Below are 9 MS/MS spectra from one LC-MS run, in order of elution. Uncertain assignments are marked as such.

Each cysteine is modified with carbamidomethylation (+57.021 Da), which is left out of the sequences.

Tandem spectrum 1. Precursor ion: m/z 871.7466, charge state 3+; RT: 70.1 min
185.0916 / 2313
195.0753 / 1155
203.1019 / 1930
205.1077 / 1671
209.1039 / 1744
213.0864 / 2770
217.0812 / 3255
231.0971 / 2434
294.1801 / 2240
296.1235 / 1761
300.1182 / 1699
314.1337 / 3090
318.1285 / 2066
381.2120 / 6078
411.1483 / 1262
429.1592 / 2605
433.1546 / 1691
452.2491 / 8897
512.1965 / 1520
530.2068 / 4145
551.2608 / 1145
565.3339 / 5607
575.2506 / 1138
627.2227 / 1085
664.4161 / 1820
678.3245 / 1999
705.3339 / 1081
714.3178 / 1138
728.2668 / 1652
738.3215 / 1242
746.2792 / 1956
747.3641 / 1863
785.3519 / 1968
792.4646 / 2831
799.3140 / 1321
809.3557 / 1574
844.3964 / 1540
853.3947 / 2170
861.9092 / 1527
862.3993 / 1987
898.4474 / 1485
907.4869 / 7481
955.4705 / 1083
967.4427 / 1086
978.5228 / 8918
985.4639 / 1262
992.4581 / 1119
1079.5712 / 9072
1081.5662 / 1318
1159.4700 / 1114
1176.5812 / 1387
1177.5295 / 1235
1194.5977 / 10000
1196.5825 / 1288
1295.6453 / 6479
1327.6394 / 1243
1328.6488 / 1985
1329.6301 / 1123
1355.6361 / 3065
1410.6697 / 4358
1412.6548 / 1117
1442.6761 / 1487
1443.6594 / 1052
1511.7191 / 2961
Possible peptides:
#1 AHDGGIYAISWSPDSTHLLS[+27.9949]ASGDK, probability 0.15
#2 AHDGGIYAISWSPDSTHLLSAS[+27.9949]GDK, probability 0.15
#3 AHDGGIYAISWSPDSTHLLSASGDK[+27.9949], probability 0.05
#4 another sequence or form, probability 0.65
The peaks do not settle the modification site.
Assigned peaks (best match):
705.3339 y_7
955.4705 y_9
1442.6761 y_14
209.1039 b_2
551.2608 b_6
714.3178 b_7
785.3519 b_8
898.4474 b_9
985.4639 b_10
1355.6361 b_13
678.3245 b_13²⁺
1327.6394 a_13
1328.6488 a_13 iso1

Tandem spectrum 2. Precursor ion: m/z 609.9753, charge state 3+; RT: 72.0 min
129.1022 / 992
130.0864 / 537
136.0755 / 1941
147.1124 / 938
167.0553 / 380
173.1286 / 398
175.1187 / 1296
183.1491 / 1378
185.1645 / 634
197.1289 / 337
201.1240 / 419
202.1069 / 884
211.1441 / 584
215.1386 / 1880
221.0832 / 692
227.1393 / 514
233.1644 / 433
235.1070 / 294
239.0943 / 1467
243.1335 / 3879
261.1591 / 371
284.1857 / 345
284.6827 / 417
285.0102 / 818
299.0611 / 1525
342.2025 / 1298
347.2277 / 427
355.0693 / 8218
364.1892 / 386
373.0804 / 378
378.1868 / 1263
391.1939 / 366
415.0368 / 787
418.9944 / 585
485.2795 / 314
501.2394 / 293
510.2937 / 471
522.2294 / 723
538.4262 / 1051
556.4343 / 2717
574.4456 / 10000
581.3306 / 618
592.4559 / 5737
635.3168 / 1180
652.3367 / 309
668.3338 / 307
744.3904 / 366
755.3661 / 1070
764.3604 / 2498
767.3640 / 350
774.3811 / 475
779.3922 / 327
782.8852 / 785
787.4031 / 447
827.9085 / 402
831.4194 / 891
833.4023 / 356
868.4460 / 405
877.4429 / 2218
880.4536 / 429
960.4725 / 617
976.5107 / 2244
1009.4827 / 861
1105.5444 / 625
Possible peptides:
#1 [+26.0157]-IDTRNELESYAYSLK, probability 0.40
#2 another sequence or form, probability 0.60
Assigned peaks:
147.1124 y_1
347.2277 y_3
510.2937 y_4
581.3306 y_5
744.3904 y_6
831.4194 y_7
960.4725 y_8
787.4031 y_13²⁺
755.3661 b_6
378.1868 b_6²⁺
868.4460 b_7
129.1022 y_1-H2O
130.0864 y_1-NH3
364.1892 y_6-NH3²⁺
227.1393 a_2
136.0755 imm(Y)

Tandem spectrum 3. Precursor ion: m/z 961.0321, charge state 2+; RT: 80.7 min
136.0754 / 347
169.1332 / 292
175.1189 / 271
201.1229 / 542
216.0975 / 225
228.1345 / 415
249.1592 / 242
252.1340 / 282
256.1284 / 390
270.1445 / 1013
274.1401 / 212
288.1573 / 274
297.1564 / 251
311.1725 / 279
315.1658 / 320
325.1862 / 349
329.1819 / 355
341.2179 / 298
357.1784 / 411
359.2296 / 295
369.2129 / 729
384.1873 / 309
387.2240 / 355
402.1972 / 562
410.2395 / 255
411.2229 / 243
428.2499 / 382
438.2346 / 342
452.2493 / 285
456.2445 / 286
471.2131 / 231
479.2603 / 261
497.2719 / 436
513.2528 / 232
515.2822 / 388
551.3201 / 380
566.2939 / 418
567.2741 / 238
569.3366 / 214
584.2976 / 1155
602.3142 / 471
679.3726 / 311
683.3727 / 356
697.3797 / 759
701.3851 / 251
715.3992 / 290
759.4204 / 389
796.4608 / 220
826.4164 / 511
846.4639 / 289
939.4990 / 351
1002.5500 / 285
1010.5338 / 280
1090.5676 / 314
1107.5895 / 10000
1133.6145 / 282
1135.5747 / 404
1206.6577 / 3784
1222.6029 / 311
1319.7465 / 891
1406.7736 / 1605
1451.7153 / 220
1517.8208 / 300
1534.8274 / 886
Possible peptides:
#1 ISSVQSIVPALEIANAH[+15.9949]R, probability 0.70
#2 another sequence or form, probability 0.30
Assigned peaks:
175.1189 y_1
513.2528 y_4
697.3797 y_6
826.4164 y_7
939.4990 y_8
1010.5338 y_9
1107.5895 y_10
1206.6577 y_11
1319.7465 y_12
1406.7736 y_13
1534.8274 y_14
201.1229 b_2
288.1573 b_3
387.2240 b_4
515.2822 b_5
602.3142 b_6
715.3992 b_7
1090.5676 y_10-NH3
270.1445 b_3-H2O
369.2129 b_4-H2O
497.2719 b_5-H2O
796.4608 b_8-H2O
359.2296 a_4
216.0975 internal-QS
228.1345 internal-VQ
256.1284 internal-SSV-H2O
274.1401 internal-SSV
297.1564 internal-SVQ-H2O
311.1725 internal-QSI-H2O
315.1658 internal-SVQ
329.1819 internal-QSI
402.1972 internal-SSVQ
411.2229 internal-PALE
428.2499 internal-VQSI

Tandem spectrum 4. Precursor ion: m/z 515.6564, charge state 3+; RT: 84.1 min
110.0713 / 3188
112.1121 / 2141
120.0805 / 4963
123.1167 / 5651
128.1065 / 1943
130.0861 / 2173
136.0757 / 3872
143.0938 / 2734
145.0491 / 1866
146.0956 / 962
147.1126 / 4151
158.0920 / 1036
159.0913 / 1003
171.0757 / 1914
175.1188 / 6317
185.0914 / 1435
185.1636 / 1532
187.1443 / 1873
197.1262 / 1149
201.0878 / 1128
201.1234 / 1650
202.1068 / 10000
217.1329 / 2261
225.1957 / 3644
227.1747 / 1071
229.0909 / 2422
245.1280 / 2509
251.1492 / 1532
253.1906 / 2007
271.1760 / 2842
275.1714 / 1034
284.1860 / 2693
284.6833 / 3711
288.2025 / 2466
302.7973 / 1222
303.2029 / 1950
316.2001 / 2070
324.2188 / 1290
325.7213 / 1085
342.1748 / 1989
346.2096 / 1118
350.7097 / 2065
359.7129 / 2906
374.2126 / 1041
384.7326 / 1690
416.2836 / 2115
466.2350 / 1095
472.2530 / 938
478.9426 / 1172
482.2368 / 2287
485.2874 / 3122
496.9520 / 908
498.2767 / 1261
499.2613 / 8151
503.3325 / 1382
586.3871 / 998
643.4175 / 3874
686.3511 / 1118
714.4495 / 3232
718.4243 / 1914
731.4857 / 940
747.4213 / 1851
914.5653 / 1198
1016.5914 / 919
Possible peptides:
#1 [+26.0157]-LLIHQSLAGGIIGVK, probability 0.85
#2 another sequence or form, probability 0.15
Explained intensity: 28%
Bonds covered: 11 of 14
Assigned peaks:
147.1126 y_1
303.2029 y_3
416.2836 y_4
586.3871 y_6
643.4175 y_7
714.4495 y_8
914.5653 y_10
253.1906 b_2
503.3325 b_4
316.2001 b_5²⁺
718.4243 b_6
359.7129 b_6²⁺
1016.5914 b_10
130.0861 y_1-NH3
350.7097 b_6-H2O²⁺
112.1121 a_1
225.1957 a_2
110.0713 imm(H)

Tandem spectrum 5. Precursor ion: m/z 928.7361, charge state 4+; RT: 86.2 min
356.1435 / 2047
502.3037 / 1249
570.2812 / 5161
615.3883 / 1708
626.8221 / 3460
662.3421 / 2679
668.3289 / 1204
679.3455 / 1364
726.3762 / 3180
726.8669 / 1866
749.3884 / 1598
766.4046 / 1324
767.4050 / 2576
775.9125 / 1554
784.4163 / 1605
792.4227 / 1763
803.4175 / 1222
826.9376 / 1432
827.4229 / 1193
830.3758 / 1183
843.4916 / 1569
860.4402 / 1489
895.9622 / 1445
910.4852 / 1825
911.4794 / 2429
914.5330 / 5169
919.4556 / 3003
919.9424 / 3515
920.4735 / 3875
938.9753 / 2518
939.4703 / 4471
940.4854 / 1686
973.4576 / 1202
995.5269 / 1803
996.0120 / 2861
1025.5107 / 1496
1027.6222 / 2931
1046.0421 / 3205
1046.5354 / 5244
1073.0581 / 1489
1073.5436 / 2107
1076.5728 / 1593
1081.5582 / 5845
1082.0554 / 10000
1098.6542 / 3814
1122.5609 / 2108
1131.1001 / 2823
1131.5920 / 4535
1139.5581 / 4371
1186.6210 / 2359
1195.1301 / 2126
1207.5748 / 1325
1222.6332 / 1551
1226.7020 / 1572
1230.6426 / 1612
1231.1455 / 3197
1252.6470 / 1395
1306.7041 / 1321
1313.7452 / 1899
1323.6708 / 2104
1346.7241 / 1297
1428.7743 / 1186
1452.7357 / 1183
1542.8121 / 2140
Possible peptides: no peptide assigned

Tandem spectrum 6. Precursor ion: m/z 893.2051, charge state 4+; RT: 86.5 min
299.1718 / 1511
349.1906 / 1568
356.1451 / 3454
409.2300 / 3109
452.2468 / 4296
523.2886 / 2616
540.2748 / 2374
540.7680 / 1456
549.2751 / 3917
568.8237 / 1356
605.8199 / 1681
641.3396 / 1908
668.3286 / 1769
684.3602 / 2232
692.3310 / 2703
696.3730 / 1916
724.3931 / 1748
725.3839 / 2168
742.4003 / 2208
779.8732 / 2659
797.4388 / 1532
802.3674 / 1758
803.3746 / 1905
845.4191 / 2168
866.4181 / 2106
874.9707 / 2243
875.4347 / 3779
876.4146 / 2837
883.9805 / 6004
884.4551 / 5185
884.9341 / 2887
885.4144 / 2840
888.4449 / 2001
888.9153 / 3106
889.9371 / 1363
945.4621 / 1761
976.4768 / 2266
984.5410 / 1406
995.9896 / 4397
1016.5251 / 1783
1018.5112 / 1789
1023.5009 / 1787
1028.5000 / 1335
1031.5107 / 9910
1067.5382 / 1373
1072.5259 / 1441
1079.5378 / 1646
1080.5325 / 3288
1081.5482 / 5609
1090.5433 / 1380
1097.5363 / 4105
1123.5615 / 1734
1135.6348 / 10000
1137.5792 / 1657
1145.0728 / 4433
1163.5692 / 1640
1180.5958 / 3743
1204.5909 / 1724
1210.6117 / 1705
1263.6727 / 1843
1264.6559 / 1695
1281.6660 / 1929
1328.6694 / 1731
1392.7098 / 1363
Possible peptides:
#1 QSKPVTTPEEIAQVATISANGDKDIGNIIS[+27.9949]DAMK, probability 0.40
#2 another sequence or form, probability 0.60
Assigned peaks:
349.1906 y_3
692.3310 y_6
976.4768 y_9
1204.5909 y_11
845.4191 y_16²⁺
888.9153 y_17²⁺
945.4621 y_18²⁺
995.9896 y_19²⁺
1031.5107 y_20²⁺
1145.0728 y_22²⁺
1180.5958 y_23²⁺
742.4003 b_7
1097.5363 b_10
549.2751 b_10²⁺
1210.6117 b_11
605.8199 b_11²⁺
1281.6660 b_12
641.3396 b_12²⁺
884.4551 b_26³⁺
1072.5259 y_10-NH3
523.2886 b_5-NH3
724.3931 b_7-H2O
725.3839 b_7-NH3
1079.5378 b_10-H2O
1080.5325 b_10-NH3
540.2748 b_10-H2O²⁺
540.7680 b_10-NH3²⁺
1263.6727 b_12-H2O
1264.6559 b_12-NH3
1392.7098 b_13-NH3
696.3730 b_13-H2O²⁺
299.1718 internal-AQV
356.1451 internal-PEE
668.3286 internal-PEEIAQ

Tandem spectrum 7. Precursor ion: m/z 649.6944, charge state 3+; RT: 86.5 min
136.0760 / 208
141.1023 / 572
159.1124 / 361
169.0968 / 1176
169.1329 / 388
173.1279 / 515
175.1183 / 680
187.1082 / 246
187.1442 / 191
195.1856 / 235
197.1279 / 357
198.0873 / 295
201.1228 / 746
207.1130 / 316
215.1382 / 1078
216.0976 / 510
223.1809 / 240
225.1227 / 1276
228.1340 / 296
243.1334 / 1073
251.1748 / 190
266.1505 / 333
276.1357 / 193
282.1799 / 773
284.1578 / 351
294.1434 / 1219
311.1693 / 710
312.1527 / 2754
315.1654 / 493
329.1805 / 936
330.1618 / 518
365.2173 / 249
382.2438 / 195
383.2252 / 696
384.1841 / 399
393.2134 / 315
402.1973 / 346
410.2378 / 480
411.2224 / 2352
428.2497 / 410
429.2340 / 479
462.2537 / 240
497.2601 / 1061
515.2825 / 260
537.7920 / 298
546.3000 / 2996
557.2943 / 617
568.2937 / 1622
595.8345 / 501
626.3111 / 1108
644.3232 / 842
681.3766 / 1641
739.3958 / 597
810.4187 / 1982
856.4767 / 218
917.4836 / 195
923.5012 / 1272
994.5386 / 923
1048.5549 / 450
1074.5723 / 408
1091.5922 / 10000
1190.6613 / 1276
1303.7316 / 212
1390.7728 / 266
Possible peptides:
#1 [+42.0106]-ISSVQSIVPALEIANAHR, probability 0.85
#2 another sequence or form, probability 0.15
Molecular formula: C85H143N25O27
Explained intensity: 88%
Bonds covered: 14 of 17
Assigned peaks:
175.1183 y_1
497.2601 y_4
568.2937 y_5
681.3766 y_6
810.4187 y_7
923.5012 y_8
462.2537 y_8²⁺
994.5386 y_9
1091.5922 y_10
546.3000 y_10²⁺
1190.6613 y_11
595.8345 y_11²⁺
1390.7728 y_13
243.1334 b_2
330.1618 b_3
429.2340 b_4
557.2943 b_5
644.3232 b_6
856.4767 b_8
276.1357 y_5-NH3²⁺
1074.5723 y_10-NH3
537.7920 y_10-NH3²⁺
225.1227 b_2-H2O
312.1527 b_3-H2O
411.2224 b_4-H2O
626.3111 b_6-H2O
739.3958 b_7-H2O
215.1382 a_2
141.1023 internal-PA-CO
159.1124 internal-SV-CO
169.0968 internal-PA
169.1329 internal-VP-CO
173.1279 internal-SI-CO
187.1082 internal-SV
197.1279 internal-VP
198.0873 internal-QS-H2O
201.1228 internal-SI
216.0976 internal-QS
228.1340 internal-VQ
282.1799 internal-PAL
311.1693 internal-QSI-H2O
315.1654 internal-SVQ
329.1805 internal-QSI
402.1973 internal-SSVQ
428.2497 internal-VQSI

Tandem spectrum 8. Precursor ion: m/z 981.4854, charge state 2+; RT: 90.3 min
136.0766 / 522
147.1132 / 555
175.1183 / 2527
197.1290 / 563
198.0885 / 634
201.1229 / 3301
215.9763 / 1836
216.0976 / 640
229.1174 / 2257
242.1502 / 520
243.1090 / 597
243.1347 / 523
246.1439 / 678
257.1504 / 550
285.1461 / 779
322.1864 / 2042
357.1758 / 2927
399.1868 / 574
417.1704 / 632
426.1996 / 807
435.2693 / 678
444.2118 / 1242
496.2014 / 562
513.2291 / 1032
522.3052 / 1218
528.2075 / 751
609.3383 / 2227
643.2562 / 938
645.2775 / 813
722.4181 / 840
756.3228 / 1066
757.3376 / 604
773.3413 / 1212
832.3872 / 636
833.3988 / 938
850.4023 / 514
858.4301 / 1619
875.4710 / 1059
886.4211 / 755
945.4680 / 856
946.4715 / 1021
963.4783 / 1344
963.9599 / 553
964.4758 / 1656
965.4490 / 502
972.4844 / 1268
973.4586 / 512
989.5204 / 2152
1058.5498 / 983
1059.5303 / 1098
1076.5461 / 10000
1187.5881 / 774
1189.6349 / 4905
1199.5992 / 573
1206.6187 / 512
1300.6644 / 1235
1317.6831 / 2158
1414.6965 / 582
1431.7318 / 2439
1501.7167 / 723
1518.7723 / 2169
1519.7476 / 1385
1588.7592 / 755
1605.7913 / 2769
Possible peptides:
#1 DLQSSNQLSNH[+15.9949]ISSLFR, probability 0.90
Molecular formula: C82H132N26O30
Explained intensity: 78%
Bonds covered: 15 of 16
Assigned peaks:
175.1183 y_1
322.1864 y_2
435.2693 y_3
522.3052 y_4
609.3383 y_5
722.4181 y_6
875.4710 y_7
989.5204 y_8
1076.5461 y_9
1189.6349 y_10
1317.6831 y_11
1431.7318 y_12
1518.7723 y_13
1605.7913 y_14
229.1174 b_2
357.1758 b_3
444.2118 b_4
645.2775 b_6
773.3413 b_7
886.4211 b_8
973.4586 b_9
1058.5498 y_9-H2O
1059.5303 y_9-NH3
1300.6644 y_11-NH3
1414.6965 y_12-NH3
1501.7167 y_13-NH3
1588.7592 y_14-NH3
426.1996 b_4-H2O
513.2291 b_5-H2O
756.3228 b_7-NH3
201.1229 a_2
858.4301 a_8
945.4680 a_9
972.4844 prec-H2O²⁺
198.0885 internal-QS-H2O
216.0976 internal-QS
242.1502 internal-LQ
243.1090 internal-NQ
417.1704 internal-QSSN
946.4715 a_9 iso1

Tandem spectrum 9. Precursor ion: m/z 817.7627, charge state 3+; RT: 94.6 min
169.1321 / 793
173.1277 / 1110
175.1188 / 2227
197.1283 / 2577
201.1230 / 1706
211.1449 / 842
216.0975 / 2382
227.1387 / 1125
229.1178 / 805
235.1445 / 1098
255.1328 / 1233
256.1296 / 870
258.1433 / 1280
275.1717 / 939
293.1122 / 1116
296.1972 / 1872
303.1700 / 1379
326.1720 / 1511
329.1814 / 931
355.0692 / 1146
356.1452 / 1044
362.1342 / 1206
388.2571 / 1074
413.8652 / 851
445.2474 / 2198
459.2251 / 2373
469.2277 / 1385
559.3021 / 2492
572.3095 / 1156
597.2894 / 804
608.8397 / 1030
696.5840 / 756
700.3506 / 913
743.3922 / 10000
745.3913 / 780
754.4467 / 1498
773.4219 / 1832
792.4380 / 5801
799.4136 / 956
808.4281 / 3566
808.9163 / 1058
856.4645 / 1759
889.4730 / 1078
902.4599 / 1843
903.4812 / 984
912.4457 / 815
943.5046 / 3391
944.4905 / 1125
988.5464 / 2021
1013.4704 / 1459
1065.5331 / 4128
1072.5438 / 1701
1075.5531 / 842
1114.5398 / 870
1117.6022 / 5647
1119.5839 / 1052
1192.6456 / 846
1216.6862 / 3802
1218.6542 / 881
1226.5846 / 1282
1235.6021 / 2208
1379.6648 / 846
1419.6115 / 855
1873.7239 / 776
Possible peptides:
#1 [+26.0157]-RLGPGGLDPVEVYESLPEELQK, probability 0.35
#2 another sequence or form, probability 0.65
Assigned peaks:
275.1717 y_2
388.2571 y_3
743.3922 y_6
856.4645 y_7
943.5046 y_8
1072.5438 y_9
1235.6021 y_10
944.4905 y_16²⁺
700.3506 y_19³⁺
792.4380 b_8
889.4730 b_9
445.2474 b_9²⁺
988.5464 b_10
1117.6022 b_11
559.3021 b_11²⁺
1216.6862 b_12
608.8397 b_12²⁺
903.4812 b_17²⁺
258.1433 y_2-NH3
169.1321 internal-PV-CO
173.1277 internal-SL-CO
197.1283 internal-PV
201.1230 internal-SL
211.1449 internal-LP
229.1178 internal-LD
293.1122 internal-YE
326.1720 internal-LDP
356.1452 internal-PEE
469.2277 internal-LPEE
597.2894 internal-PEELQ

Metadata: Sampled organism(s): Mus musculus. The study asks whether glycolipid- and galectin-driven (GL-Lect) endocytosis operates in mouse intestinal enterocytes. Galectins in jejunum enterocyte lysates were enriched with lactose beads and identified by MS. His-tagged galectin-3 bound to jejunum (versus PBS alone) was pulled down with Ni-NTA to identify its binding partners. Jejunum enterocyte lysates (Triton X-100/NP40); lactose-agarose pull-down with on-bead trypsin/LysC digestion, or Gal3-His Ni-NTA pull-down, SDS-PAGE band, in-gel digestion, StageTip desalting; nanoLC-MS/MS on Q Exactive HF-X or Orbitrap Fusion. The sample: strain: C57BL/6; material: jejunum enterocytes. Digestion: trypsin. Fragmentation technique: HCD.